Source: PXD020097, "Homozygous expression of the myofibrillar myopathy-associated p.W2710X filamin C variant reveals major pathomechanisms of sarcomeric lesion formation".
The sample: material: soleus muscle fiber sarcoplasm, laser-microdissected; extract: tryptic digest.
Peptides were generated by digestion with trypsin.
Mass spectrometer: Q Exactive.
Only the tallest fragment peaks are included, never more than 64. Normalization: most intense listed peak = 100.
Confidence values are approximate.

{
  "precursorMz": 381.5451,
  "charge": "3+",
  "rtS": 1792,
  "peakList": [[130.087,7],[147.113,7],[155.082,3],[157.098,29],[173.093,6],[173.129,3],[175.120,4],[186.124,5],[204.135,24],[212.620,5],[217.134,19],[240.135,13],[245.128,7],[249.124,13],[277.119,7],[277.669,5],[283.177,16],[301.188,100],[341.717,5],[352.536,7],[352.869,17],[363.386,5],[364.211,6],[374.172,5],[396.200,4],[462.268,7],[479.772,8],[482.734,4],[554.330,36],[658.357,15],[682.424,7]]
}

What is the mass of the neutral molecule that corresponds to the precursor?
It comes to 1141.613 Da, via (m/z − 1.00728) × 3.

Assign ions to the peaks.
130.09 -> y1-NH3 | 147.11 -> y1 | 155.08 -> internal PG | 157.10 -> a2 | 186.12 -> y2-H2O | 204.14 -> y2 | 217.13 -> internal PF-CO | 245.13 -> internal PF | 249.12 -> internal FE-CO | 277.12 -> internal FE | 277.67 -> y6++ | 283.18 -> y3-H2O | 301.19 -> y3 | 341.72 -> y7++ | 352.54 -> y10+++ | 374.17 -> internal PFE | 479.77 -> y9++ | 554.33 -> y6 | 682.42 -> y7

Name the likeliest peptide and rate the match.
SPFEKPGVPGK 99%